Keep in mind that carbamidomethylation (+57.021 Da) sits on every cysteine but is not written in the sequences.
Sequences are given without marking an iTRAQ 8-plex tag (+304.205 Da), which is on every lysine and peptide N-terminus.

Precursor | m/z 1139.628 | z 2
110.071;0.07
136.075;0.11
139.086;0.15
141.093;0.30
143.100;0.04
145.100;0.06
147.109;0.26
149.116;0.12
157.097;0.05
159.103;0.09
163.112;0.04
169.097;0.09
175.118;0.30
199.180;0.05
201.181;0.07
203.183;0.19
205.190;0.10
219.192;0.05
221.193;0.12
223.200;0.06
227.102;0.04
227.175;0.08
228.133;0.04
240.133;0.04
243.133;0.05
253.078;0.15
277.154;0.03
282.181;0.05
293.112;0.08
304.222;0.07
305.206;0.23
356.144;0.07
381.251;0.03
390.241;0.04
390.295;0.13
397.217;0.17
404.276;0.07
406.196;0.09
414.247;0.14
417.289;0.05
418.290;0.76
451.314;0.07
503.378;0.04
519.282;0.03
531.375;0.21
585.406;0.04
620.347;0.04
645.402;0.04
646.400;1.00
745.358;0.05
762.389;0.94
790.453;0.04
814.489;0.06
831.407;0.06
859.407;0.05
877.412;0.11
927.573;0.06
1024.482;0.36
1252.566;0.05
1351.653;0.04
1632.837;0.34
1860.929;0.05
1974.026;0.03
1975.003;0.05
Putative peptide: ILDPALVIDFDNYAPAAR, 99%
Modifications: only the fixed ones | Theoretical neutral mass: 2277.2312 Da | Explained intensity: 61% | Backbone bonds with an ion: 11 of 17 | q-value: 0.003 | Protein: Alpha glucosidase (glu, Q9NFY8) | Location: 385-402 | Taxon: Penaeus vannamei | Termini: one end was not made by the enzyme
Peak annotations:
m/z 136.075: imm(Y)
m/z 169.097: internal PA
m/z 175.118: y1
m/z 240.133: internal APA
m/z 282.181: internal PAL
m/z 390.295: a1
m/z 397.217: y4-NH3
m/z 414.247: y4
m/z 418.290: b1
m/z 503.378: a2
m/z 531.375: b2
m/z 646.400: b3
m/z 745.358: y7-NH3
m/z 762.389: y7
m/z 814.489: b5
m/z 859.407: y8-H2O
m/z 877.412: y8
m/z 927.573: b6
m/z 1024.482: y9
m/z 1252.566: y11
m/z 1351.653: y12
m/z 1632.837: y15
m/z 1860.929: y17

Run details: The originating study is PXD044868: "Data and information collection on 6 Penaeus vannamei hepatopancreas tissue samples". Species sampled: Penaeus vannamei. Conditions of this sample: material: hepatopancreas; treatment: white spot syndrome virus infection; time: 12 h post infection. Proteins were digested with trypsin. For these measurements the instrument was Q Exactive HF.